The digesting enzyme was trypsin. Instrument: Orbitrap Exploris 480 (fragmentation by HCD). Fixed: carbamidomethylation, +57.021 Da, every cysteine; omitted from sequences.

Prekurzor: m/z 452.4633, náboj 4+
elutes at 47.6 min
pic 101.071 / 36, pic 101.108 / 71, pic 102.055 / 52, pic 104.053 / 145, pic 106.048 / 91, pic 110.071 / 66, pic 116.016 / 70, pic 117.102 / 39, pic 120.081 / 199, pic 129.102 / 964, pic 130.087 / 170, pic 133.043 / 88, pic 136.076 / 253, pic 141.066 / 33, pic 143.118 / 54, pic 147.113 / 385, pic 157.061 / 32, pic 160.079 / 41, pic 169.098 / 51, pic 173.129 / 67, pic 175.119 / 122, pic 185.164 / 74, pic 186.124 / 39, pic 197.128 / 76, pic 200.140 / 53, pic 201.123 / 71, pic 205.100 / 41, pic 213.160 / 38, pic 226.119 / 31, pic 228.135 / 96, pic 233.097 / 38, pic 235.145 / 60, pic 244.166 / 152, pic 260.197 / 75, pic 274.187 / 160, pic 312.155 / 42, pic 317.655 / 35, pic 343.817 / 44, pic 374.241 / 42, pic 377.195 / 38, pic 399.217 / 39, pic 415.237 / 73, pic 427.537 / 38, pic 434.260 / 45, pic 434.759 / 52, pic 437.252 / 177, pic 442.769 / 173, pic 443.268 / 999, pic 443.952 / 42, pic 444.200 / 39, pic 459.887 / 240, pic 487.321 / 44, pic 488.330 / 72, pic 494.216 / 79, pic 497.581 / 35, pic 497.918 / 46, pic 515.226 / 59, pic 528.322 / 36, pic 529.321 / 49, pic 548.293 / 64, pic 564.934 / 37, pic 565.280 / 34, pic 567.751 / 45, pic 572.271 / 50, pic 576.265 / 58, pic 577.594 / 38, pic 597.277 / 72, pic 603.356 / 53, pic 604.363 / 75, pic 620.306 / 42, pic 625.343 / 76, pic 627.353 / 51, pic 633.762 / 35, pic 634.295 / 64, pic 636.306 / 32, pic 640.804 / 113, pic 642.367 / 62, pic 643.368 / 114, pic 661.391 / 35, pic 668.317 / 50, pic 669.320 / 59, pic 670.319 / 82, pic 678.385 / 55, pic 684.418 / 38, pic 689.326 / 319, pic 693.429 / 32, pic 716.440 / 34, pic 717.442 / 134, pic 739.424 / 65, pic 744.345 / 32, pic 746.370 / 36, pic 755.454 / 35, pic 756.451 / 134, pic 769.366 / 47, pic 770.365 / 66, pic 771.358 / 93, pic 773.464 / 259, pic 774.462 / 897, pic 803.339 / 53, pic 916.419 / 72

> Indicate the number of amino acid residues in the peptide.
It has 14 residues.

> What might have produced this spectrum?
NSDLPHRQDFCYVR [99%]

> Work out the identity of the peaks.
imm Q	101.071
imm H	110.071
imm F	120.081
imm C(cam)	133.043
imm Y	136.076
y1	175.119
y2	274.187
y9^3	427.537
y3	437.252
y10^3	459.887
y7^2	494.216
y11^3	497.581
y11^3 13C	497.918
y13^3	564.934
y8^2	572.271
y4	597.277
y9^2	640.804
y10^2	689.326
y5	744.345

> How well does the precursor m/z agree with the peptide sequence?
The error is -1.5 ppm, given a calculated m/z of 452.4640.

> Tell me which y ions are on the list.
y1, y2, y3, y4, y5, y7, y8, y9, y10, y11 and y13.

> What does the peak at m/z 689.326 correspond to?
That peak, m/z 689.326, is y10^2: the last 10 residues (PHRQDFCYVR), charge 2+.

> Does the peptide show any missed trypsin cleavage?
Missed cleavages: 1; C-terminal to R7.